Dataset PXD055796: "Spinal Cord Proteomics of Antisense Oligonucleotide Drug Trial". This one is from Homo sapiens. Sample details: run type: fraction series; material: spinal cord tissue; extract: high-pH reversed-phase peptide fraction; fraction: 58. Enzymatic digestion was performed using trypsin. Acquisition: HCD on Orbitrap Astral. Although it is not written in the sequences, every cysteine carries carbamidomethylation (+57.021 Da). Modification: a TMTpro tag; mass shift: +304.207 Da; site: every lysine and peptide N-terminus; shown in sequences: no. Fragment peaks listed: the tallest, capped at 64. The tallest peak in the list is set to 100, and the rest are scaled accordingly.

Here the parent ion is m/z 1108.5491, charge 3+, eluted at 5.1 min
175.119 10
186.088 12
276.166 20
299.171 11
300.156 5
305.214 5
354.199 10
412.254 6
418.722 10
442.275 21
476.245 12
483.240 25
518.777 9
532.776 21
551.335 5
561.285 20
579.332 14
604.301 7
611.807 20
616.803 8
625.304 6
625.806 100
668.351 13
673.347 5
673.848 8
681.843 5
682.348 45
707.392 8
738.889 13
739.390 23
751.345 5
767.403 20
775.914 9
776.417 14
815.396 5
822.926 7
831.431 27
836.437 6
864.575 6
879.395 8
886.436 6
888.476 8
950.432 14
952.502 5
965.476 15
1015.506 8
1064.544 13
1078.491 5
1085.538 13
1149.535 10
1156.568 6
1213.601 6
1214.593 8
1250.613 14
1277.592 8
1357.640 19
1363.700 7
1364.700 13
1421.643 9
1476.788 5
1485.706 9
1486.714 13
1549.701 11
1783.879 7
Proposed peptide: HHQEEVGELLGQIQGSGAAQAQM[Oxidation]QAETR
Certainty: 0.99
PTMs: oxidation on M23
Share of listed intensity explained: 85%
Bonds covered: 24 of 27
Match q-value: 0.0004
From protein: Neurofilament heavy polypeptide (NEFH, P12036)
Residues: 233-260
Species: Homo sapiens
Neutral mass: 3322.625 Da
Peak assignments:
175.119 → y1
276.166 → y2
476.245 → y4
604.301 → y5
751.345 → y6
879.395 → y7
950.432 → y8
1078.491 → y9
1149.535 → y10
1277.592 → y12
1421.643 → y14
1549.701 → y15
442.275 → b1
579.332 → b2
707.392 → b3
354.199 → b3^2
836.437 → b4
418.722 → b4^2
965.476 → b5
483.240 → b5^2
1064.544 → b6
532.776 → b6^2
561.285 → b7^2
1250.613 → b8
625.806 → b8^2
1363.700 → b9
682.348 → b9^2
1476.788 → b10
738.889 → b10^2
767.403 → b11^2
831.431 → b12^2
815.396 → y7-CH4SO
886.436 → y8-CH4SO
1085.538 → y10-CH4SO
1156.568 → y11-CH4SO
1357.640 → y14-CH4SO
1485.706 → y15-CH4SO
616.803 → b8-H2O^2
673.347 → b9-H2O^2
822.926 → b12-NH3^2
1015.506 → b16-NH3^2
1214.593 → b21-NH3^2
551.335 → a2
186.088 → internal GQ
299.171 → internal LGQ
300.156 → internal GEL
412.254 → internal LLGQ
305.214 → tag ion
673.848 → b9-H2O^2 isotope
739.390 → b10^2 isotope
1486.714 → y15-CH4SO isotope